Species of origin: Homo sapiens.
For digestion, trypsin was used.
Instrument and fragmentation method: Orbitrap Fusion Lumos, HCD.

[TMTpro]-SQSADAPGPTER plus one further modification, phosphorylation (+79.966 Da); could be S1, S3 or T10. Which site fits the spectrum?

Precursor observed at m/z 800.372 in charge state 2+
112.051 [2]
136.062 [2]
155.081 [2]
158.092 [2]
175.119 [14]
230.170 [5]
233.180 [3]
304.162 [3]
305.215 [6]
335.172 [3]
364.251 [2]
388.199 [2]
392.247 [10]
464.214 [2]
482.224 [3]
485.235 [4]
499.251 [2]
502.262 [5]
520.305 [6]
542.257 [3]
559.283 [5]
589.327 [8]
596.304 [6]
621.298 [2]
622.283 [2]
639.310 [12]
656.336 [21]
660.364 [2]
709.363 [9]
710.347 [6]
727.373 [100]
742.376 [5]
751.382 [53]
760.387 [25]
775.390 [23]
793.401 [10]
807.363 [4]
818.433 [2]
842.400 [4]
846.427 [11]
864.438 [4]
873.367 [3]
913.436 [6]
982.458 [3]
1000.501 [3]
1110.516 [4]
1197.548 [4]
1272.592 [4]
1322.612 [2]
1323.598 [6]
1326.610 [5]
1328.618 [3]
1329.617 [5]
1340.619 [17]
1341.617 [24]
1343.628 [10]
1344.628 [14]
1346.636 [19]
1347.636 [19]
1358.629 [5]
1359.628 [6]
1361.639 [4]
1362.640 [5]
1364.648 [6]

Site = S3; peptide = [TMTpro]-SQS[Phospho]ADAPGPTER. Checked against b1 at 392.247 and b2 at 520.305: S3 fits, no fit for S1. Putting the modification on S3 matches y6 at 656.336, y7 at 727.373 and y9 at 913.436; putting it on T10 does not.

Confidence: 0.99
Fragment annotation: 155.081: PG internal, 158.092: y1-NH3, 175.119: y1, 304.162: y2, 305.215: whole tag, 364.251: a1, 392.247: b1, 482.224: PGPTE internal, 485.235: y4-NH3, 502.262: y4, 520.305: b2, 542.257: y5-NH3, 559.283: y5, 589.327: b3-H3PO4, 639.310: y6-NH3, 656.336: y6, 660.364: b4-H3PO4, 709.363: y7-H2O, 710.347: y7-NH3, 727.373: y7, 751.382: precursor-H3PO4^2, 775.390: b5-H3PO4, 842.400: y8, 846.427: b6-H3PO4, 873.367: b5, 913.436: y9, 982.458: y10-H3PO4, 1000.501: b8-H3PO4, 1110.516: y11-H3PO4